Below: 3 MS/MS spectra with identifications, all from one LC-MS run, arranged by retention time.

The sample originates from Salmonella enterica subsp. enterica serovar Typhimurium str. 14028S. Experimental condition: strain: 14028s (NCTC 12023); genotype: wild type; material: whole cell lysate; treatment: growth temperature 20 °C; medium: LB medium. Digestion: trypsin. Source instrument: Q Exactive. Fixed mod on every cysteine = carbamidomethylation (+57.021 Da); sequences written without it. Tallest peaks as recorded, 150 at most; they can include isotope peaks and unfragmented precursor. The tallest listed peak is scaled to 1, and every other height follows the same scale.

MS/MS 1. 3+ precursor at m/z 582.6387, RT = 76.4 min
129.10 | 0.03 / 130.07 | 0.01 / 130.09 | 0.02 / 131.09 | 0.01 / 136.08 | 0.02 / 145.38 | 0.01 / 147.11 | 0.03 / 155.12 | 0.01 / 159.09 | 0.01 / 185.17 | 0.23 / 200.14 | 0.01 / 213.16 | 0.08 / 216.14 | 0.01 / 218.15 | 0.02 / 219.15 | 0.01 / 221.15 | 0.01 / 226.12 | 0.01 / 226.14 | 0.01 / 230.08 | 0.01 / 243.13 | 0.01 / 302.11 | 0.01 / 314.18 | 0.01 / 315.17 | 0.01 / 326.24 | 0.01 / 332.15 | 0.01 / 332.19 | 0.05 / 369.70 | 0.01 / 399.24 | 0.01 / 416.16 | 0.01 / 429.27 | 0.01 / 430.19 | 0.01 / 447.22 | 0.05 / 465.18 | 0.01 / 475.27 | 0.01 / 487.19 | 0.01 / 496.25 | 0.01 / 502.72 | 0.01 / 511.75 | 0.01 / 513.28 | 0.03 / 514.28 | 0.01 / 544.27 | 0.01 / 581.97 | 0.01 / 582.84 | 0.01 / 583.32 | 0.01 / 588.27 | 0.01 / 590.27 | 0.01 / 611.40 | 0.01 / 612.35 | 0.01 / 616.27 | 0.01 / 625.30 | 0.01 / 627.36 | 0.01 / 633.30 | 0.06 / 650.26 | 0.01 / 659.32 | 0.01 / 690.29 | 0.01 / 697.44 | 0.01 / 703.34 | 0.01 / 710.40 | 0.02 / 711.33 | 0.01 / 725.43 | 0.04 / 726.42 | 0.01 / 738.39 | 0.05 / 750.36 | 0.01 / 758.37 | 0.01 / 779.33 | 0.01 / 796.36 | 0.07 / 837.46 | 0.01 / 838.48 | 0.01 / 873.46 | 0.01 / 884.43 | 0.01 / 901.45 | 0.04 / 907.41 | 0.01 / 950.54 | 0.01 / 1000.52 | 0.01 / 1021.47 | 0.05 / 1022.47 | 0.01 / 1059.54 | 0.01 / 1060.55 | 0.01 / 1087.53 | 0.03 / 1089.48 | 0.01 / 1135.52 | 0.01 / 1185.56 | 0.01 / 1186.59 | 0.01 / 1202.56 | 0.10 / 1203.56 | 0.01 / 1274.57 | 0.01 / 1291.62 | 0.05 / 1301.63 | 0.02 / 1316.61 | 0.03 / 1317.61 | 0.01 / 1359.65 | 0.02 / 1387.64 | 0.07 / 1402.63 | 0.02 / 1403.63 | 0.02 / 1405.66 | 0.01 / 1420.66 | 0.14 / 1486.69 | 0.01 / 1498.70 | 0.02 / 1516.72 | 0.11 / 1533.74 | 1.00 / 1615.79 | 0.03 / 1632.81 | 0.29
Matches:
  IVLERNPQYWDNAK (very strong, 99%)
Mods: none
Molecular formula: C79H120N22O23
Monoisotopic mass: 1744.8897 Da
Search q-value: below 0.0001
Interpreted peaks: 1533.74 y12+, 1632.81 y13+, 185.17 a2+, 1420.66 y11+, 1516.72 y12-NH3+, 213.16 b2+, 796.36 y6+, 633.30 y5+, 332.19 y3+, 1291.62 y10+, 1021.47 y8+, 447.22 y4+, 725.43 b6+, 1615.79 y13-NH3+, 147.11 y1+, 513.28 internal LERN, 129.10 y1-H2O+, 218.15 y2+, 130.09 y1-NH3+, 136.08 immonium Y, 873.46 precursor++, 399.24 internal LER, 315.17 y3-NH3+, 430.19 y4-NH3+, 159.09 immonium W, 1135.52 y9+, 758.37 y12-H2O++, 226.12 internal PQ, 697.44 a6+, 487.19 internal WDNA, 314.18 y3-H2O+, 416.16 internal WDN, 616.27 y5-NH3+, 200.14 y2-H2O+, 779.33 y6-NH3+, 950.54 b8+, 243.13 internal LE, 690.29 internal PQYWD, 326.24 b3+, 502.72 y8-NH3++, 230.08 internal DN, 465.18 internal YWD, 302.11 internal WD, 514.28 internal LERN iso1, 131.09 y1-NH3+ iso1, 219.15 y2+ iso1, 1022.47 y8+ iso1

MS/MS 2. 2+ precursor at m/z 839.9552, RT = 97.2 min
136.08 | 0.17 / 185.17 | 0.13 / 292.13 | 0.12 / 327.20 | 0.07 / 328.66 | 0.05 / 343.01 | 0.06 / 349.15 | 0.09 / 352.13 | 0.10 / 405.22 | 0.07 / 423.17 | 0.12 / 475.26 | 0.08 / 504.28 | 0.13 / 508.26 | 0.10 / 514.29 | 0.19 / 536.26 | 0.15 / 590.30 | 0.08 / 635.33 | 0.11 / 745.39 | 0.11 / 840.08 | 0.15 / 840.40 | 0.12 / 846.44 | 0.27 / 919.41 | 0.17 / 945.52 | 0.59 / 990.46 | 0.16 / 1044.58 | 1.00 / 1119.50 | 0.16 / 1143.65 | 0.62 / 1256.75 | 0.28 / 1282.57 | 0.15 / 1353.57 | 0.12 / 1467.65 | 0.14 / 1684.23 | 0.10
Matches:
  MGYALVVVTNQSGIAR (strong, 90%)
Mods: none
Molecular formula: C73H123N21O22S
Monoisotopic mass: 1677.8872 Da
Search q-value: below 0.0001
Interpreted peaks: 1044.58 y10+, 1143.65 y11+, 945.52 y9+, 1256.75 y12+, 846.44 y8+, 514.29 y10-NH3++, 136.08 immonium Y, 536.26 b5+, 292.13 internal GYA, 423.17 b4+, 635.33 b6+, 745.39 y7+, 508.26 a5+, 352.13 b3+, 405.22 internal GYAL
Likely also present: IVNAYEAWEEAEQK, 2+, precursor 840.40. Ions: 327.20 b3+, 475.26 y4+, 919.41 y7+, 990.46 y8+, 1119.50 y9+, 1467.65 y12+

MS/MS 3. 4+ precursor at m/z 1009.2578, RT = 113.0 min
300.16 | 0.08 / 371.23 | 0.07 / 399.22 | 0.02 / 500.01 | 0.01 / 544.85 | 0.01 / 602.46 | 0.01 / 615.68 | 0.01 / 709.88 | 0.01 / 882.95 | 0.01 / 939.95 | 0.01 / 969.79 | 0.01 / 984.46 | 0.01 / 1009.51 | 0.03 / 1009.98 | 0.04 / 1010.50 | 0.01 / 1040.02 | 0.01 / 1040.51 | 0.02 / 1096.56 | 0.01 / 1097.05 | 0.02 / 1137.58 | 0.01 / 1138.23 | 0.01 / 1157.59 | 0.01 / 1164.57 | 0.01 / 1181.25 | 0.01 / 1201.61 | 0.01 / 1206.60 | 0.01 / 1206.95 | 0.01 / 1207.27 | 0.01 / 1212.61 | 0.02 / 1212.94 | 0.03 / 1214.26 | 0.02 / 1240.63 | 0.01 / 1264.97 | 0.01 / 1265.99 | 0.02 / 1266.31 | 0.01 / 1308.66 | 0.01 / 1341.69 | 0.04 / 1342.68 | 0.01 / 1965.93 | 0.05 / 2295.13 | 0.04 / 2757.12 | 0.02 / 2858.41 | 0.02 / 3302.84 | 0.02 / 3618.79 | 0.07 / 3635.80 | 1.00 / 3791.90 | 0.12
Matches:
  IEGVPESNVSRDLFEGLLISDVEGHPSPGVAEKWENK (strong, 90%)
Mods: none
Molecular formula: C178H277N47O60
Monoisotopic mass: 4033.0069 Da
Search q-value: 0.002
Interpreted peaks: 3635.80 y33+, 3791.90 y35+, 300.16 b3+, 371.23 a4+, 3618.79 y33-NH3+, 1965.93 y18+, 1341.69 y12+, 1212.94 y33+++ iso1, 399.22 b4+, 1212.61 y33+++, 1040.02 y19++, 1096.56 y20++, 1157.59 y10+, 939.95 y17++, 1342.68 y12+ iso1